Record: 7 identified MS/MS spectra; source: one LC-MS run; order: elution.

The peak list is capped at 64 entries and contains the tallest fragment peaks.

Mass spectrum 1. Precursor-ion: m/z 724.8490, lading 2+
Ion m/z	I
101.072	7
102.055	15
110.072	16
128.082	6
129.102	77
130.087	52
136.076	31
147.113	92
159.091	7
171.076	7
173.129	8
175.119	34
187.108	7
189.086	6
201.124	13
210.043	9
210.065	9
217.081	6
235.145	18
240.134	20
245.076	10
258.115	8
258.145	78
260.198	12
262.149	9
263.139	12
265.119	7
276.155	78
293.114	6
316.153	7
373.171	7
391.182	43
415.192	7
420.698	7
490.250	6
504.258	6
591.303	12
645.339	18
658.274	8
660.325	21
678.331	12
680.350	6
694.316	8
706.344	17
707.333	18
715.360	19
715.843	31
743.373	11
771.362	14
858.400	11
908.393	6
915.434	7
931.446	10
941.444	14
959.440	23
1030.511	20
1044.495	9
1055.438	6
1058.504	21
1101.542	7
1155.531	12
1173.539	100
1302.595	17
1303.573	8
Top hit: EERENLSTVDEK
Probability correct: 99%
Ion assignments:
mz,ion
102.055,a_1
129.102,y_1-H2O
130.087,y_1-NH3
147.113,y_1
171.076,internal ST-H2O
173.129,internal LS-CO
189.086,internal ST
201.124,internal LS
217.081,internal DE-CO
245.076,internal DE
258.145,y_2-H2O
276.155,y_2
316.153,internal TVD
373.171,y_3-H2O
391.182,y_3
415.192,b_3
420.698,b_7-H2O²⁺
490.250,y_4
591.303,y_5
658.274,b_5
660.325,y_11²⁺
678.331,y_6
715.843,parent-H2O²⁺
743.373,a_6
771.362,b_6
858.400,b_7
931.446,a_8
959.440,b_8
1030.511,a_9
1058.504,b_9
1155.531,b_10-H2O
1173.539,b_10

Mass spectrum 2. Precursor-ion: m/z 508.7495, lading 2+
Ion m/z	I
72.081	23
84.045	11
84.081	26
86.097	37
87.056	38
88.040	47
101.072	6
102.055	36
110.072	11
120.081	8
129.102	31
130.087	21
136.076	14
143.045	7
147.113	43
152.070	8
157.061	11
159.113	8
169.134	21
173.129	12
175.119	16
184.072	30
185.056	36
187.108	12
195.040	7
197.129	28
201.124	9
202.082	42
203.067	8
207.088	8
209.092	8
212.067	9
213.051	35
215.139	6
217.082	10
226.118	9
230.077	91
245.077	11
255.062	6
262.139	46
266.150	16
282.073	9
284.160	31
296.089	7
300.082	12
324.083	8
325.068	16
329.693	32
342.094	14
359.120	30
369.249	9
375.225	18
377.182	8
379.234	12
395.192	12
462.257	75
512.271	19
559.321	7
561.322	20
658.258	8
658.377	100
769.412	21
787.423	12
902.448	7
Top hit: NDEPVSIDK
Probability correct: 99%
Ion assignments:
mz,ion
72.081,imm. V
84.045,imm. E-H2O
84.081,imm. K-NH3
86.097,imm. L/I
87.056,a_1
88.040,imm. D
102.055,imm. E
129.102,y_1-H2O
130.087,y_1-NH3
147.113,y_1
159.113,internal VS-CO
169.134,internal PV-CO
173.129,internal SI-CO
187.108,internal VS
197.129,internal PV
201.124,internal SI
202.082,a_2
212.067,b_2-H2O
213.051,b_2-NH3
217.082,internal DE-CO
230.077,b_2
245.077,internal DE
262.139,y_2
266.150,internal PVS-H2O
284.160,internal PVS
329.693,y_6²⁺
342.094,b_3-NH3
359.120,b_3
375.225,y_3
462.257,y_4
512.271,internal PVSID
561.322,y_5
658.377,y_6
769.412,y_7-H2O
787.423,y_7
902.448,y_8

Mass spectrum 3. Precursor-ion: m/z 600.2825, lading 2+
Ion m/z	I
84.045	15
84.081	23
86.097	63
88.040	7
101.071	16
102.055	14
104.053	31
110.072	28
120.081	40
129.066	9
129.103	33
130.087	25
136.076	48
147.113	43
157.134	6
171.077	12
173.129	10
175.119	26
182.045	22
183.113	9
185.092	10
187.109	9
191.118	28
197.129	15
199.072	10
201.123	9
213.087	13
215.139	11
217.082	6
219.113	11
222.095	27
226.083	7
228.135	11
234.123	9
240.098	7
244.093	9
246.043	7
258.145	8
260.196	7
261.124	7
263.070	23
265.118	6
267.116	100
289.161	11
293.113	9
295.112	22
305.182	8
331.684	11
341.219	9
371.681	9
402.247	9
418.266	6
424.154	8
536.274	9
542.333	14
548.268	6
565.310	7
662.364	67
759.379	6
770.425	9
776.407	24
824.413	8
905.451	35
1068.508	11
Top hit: DM[Oxidation]LYLDASQK
Probability correct: 90%
Ion assignments:
mz,ion
84.045,imm. Q-NH3
84.081,imm. K-NH3
86.097,imm. L/I
88.040,a_1
101.071,imm. Q
104.053,imm. M
129.103,y_1-H2O
130.087,y_1-NH3
136.076,imm. Y
147.113,y_1
199.072,b_2-CH4SO
258.145,y_2-NH3
263.070,b_2
548.268,y_5
824.413,y_7

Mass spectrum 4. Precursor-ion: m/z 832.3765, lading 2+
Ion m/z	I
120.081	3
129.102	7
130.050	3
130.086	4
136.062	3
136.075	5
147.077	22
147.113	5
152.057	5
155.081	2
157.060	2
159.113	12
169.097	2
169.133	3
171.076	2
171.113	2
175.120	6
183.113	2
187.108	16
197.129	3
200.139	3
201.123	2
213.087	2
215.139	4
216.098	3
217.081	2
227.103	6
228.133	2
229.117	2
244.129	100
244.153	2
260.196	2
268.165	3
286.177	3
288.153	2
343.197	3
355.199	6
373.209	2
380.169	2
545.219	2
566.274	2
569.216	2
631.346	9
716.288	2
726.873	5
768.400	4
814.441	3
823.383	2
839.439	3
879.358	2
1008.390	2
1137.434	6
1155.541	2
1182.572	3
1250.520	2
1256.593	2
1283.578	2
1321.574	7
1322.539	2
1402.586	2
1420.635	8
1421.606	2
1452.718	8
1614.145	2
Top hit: KEGDDGNYEELAVPQ
Probability correct: 99%
Ion assignments:
mz,ion
130.050,y_1-NH3
136.075,imm. Y
147.077,y_1
169.133,internal VP-CO
171.113,internal AV
197.129,internal VP
227.103,y_2-NH3
244.129,y_2
268.165,internal AVP
343.197,y_3
545.219,b_5
569.216,b_10²⁺
716.288,b_7
823.383,parent-H2O²⁺
879.358,b_8
1008.390,b_9
1137.434,b_10
1250.520,b_11
1321.574,b_12
1420.635,b_13

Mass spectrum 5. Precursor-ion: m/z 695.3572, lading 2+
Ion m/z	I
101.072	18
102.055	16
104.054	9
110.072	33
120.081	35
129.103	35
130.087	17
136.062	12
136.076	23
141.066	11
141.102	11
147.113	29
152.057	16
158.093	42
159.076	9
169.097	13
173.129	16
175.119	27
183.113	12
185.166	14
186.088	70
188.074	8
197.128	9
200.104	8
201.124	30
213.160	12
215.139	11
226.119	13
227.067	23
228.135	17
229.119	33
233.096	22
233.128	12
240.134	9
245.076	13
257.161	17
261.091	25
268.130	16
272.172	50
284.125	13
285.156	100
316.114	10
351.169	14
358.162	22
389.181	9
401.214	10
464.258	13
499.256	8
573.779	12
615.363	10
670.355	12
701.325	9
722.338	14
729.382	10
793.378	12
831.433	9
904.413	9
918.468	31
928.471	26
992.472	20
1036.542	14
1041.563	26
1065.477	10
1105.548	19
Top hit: NAVLAQAEELGM[Oxidation]K
Probability correct: 99%
Ion assignments:
mz,ion
101.072,imm. Q
102.055,imm. E
104.054,imm. M
129.103,y_1-H2O
130.087,y_1-NH3
147.113,y_1
158.093,a_2
186.088,b_2
257.161,a_3
268.130,b_3-NH3
285.156,b_3
351.169,y_3
464.258,y_4
722.338,y_6
729.382,y_7-CH4SO
793.378,y_7
904.413,y_8-NH3
928.471,y_9-CH4SO
992.472,y_9
1041.563,y_10-CH4SO
1105.548,y_10

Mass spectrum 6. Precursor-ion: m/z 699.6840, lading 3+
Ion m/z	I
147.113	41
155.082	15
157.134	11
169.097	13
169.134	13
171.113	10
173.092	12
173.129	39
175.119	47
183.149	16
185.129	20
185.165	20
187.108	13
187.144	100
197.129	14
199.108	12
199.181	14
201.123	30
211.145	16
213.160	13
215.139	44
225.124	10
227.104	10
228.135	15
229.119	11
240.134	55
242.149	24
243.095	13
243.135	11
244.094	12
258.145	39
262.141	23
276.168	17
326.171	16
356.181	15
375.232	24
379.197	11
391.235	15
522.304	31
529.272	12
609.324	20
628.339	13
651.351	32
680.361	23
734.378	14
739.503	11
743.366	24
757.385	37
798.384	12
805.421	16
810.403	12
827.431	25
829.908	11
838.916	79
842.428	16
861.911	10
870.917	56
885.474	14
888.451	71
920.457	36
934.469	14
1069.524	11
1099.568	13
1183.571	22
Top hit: GSIVGSRLDVDEAM[Oxidation]EFVTR
Probability correct: 99%
Ion assignments:
mz,ion
175.119,y_1
240.134,b_3-H2O
258.145,b_3
276.168,y_2
326.171,y_5²⁺
375.232,y_3
522.304,y_4
651.351,y_5
798.384,y_6
805.421,y_7-CH4SO
838.916,y_15-CH4SO²⁺
861.911,b_16²⁺
870.917,y_15²⁺
885.474,b_9
888.451,y_16-CH4SO²⁺
920.457,y_16²⁺
934.469,y_8-CH4SO
1099.568,b_11

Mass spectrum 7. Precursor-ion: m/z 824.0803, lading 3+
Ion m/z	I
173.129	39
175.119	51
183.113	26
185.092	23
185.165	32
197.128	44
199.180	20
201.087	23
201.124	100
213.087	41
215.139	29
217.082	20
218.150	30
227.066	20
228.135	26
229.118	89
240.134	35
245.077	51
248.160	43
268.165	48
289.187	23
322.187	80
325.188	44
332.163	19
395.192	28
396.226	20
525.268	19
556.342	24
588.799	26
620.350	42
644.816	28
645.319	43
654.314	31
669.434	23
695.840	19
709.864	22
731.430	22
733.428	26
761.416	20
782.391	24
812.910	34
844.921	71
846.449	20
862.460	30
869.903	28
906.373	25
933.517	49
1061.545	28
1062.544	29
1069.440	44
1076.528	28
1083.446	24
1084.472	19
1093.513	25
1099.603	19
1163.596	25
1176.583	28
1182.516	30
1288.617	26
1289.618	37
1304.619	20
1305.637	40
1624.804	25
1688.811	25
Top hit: APVQEEKPPAEMTEAEIAM[Oxidation]LAAK
Probability correct: 99%
Ion assignments:
mz,ion
201.124,y_2-NH3
218.150,y_2
268.165,b_3
289.187,y_3
325.188,internal PVQ
332.163,internal IAM[Oxidation]
395.192,internal PPAE
396.226,b_4
525.268,b_5
556.342,y_6-CH4SO
588.799,b_11²⁺
620.350,y_6
645.319,b_12-H2O²⁺
654.314,b_6
669.434,y_7-CH4SO
695.840,b_13-H2O²⁺
733.428,y_7
782.391,b_7
844.921,y_16²⁺
862.460,y_8
933.517,y_9
1062.544,y_10
1093.513,y_20-NH3²⁺
1099.603,y_11-CH4SO
1163.596,y_11
1176.583,b_11
1289.618,b_12-H2O
1688.811,y_16

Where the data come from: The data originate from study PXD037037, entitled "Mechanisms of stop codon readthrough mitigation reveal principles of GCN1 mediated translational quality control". Organisms in this study: Caenorhabditis elegans and Homo sapiens. Proteolysis: trypsin. Instrument: Q Exactive HF, HCD.